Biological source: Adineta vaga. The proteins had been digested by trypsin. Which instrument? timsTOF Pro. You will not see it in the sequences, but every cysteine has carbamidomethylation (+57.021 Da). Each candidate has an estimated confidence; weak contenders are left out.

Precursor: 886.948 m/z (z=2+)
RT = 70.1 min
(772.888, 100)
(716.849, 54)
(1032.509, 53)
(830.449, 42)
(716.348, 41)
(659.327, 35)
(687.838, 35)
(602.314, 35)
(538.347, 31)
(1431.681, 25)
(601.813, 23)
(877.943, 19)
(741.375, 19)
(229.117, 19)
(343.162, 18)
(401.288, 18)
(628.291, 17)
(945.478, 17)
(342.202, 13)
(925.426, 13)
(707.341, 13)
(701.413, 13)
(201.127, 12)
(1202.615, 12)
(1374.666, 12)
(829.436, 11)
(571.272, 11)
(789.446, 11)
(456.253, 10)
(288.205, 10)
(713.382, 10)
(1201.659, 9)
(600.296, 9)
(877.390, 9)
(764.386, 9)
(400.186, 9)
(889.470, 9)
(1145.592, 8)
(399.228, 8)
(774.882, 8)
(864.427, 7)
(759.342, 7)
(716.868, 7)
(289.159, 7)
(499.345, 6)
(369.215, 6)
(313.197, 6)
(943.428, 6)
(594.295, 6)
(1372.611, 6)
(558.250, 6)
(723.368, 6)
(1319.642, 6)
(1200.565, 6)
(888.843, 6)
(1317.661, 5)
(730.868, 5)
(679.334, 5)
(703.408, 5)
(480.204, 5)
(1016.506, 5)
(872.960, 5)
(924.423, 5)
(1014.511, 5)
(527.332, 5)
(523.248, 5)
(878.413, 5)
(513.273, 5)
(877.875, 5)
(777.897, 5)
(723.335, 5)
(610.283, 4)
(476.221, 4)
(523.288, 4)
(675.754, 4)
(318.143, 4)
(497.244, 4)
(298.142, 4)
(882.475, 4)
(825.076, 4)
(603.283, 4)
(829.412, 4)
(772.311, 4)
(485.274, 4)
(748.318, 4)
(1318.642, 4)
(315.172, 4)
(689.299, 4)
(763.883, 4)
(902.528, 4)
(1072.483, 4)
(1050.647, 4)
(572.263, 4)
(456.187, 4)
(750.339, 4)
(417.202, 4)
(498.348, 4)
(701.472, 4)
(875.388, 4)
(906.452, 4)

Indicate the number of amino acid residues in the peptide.
16 residues in total.

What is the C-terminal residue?
Arginine, i.e. R.

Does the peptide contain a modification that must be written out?
Yes, it bears deamidation on N6.

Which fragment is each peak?
y2 +IR 288.21
y3 +I 401.29
y4 +H 538.35
y5 +Y 701.41
y6 +E 830.45
y7 +D 945.48
y8 +S 1032.51
y9 +I 1145.59
y10 +G 1202.62
y10^2 601.81
y11 +N[+0.9840] 1317.66
y11^2 659.33
y12 +G 1374.67
y12^2 687.84
y13 +G 1431.68
y13^2 716.35
y14^2 +L 772.89
y15^2 +I 829.44
b2 +DI 229.12
b3 +L 342.20
b4 +G 399.23
b5 +G 456.25
b6 +N[+0.9840] 571.27
b7 +G 628.29
b8 +I 741.38
b10 +SD 943.43
b11 +E 1072.48
b13 +YH 1372.61
y8-18 1014.51
y12-17^2 679.33
y13-18^2 707.34
y14-18^2 763.88
y14-17^2 764.39
b7-18 610.28
b8-18 723.37
b10-18 925.43
a2 201.13
a7 600.30
a8 713.38
prec-18^2 877.94
internal-LGGN[+0.9840] 343.16
y13^2 iso1 716.85

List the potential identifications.
* DILGGN[+0.9840]GISDEYHIIR | confident

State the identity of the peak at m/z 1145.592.
m/z 1145.592 = y9; the last 9 residues (ISDEYHIIR), charge 1+.

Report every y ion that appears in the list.
y2, y3, y4, y5, y6, y7, y8, y9, y10, y11, y12, y13, y14 and y15.